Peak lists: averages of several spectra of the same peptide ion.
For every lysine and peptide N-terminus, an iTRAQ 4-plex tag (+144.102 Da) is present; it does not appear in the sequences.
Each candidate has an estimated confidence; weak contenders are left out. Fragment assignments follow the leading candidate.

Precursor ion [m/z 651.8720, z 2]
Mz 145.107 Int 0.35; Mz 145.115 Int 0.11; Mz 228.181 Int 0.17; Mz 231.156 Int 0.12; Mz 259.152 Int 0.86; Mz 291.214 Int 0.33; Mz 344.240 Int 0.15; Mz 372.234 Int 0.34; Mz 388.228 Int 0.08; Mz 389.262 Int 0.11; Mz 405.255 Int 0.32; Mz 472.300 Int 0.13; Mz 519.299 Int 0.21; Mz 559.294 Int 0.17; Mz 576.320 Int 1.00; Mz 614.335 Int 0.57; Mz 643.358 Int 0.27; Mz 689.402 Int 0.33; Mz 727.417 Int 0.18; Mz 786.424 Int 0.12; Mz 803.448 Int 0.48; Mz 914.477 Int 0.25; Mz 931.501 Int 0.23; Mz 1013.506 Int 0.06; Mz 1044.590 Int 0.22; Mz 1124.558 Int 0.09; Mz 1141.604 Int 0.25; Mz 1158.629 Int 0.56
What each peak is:
mz,ion
291.21,y1+
405.26,y2+
519.30,y3+
576.32,y4+
689.40,y5+
803.45,y6+
931.50,y7+
1044.59,y8+
259.15,b1+
372.23,b2+
614.34,b4+
727.42,b5+
388.23,y2-NH3+
559.29,y4-NH3+
786.42,y6-NH3+
914.48,y7-NH3+
231.16,a1+
344.24,a2+
472.30,a3+
643.36,precursor-NH3++
145.11,whole tag
Top hit: NLQNIGNNK
Estimated probability: 99%
Modified residues: only the fixed ones
Calculated monoisotopic mass: 1301.7295 Da
Matched intensity: 83%
Order not shown by the fragments: none

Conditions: Species of origin: Plasmodium falciparum. Note that fragmentation was by HCD.